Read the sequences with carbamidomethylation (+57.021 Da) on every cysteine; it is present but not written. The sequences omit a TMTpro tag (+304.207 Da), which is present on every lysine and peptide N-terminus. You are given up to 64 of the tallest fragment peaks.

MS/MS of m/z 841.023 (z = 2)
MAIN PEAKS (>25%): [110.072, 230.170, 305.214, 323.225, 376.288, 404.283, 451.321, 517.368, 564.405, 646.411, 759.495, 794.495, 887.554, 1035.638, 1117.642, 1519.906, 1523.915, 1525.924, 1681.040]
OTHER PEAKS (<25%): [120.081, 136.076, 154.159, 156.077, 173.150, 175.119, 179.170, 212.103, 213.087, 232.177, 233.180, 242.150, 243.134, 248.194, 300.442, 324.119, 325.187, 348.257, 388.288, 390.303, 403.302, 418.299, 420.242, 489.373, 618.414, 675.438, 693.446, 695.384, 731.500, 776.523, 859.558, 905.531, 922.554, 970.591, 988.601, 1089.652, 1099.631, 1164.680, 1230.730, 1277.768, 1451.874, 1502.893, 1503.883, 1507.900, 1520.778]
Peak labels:
- b1, 404.283
- y1, 451.321
- b3, 646.411
- intact tag, 305.214
- parent, 1681.040
- a1, 376.288
- b5, 887.554
- y2, 564.405
- b4, 759.495
- b2, 517.368
- y4, 794.495
- b7, 1117.642
- y6, 1035.638
- y8, 1277.768
- b8, 1230.730
- y5, 922.554
- y3, 693.446
- b6, 988.601
- b7-H2O, 1099.631
- a3, 618.414
- int(LE), 243.134
- y7, 1164.680
- y5-NH3, 905.531
- a5, 859.558
- a4, 731.500
- b6-H2O, 970.591
- a2, 489.373
- a7, 1089.652
- int(LQ), 242.150
- y3-H2O, 675.438
Peptide call: VLELQTELK - secure
Formula: C64[13C]14H135N13[15N]4O22; Monoisotopic mass: 1680.0319 Da; Matched intensity: 66%; Backbone bonds with an ion: 8 of 8; Protein: Protein bicaudal D homolog 2 (BICD2, Q8TD16); Residues: 118-126; Species: Homo sapiens; Order not shown by the fragments: none

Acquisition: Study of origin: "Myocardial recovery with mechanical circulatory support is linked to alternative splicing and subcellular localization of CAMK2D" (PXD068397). The sample material stems from Homo sapiens. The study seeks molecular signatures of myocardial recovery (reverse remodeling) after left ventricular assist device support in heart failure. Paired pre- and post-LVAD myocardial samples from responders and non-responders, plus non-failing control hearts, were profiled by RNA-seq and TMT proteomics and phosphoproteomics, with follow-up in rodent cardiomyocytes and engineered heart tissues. Proteins were proteolysed with trypsin. Mass spectrometer used: Q Exactive HF-X. The peak lists were processed by MaxQuant, which moves fragments of known charge to their 1+ m/z.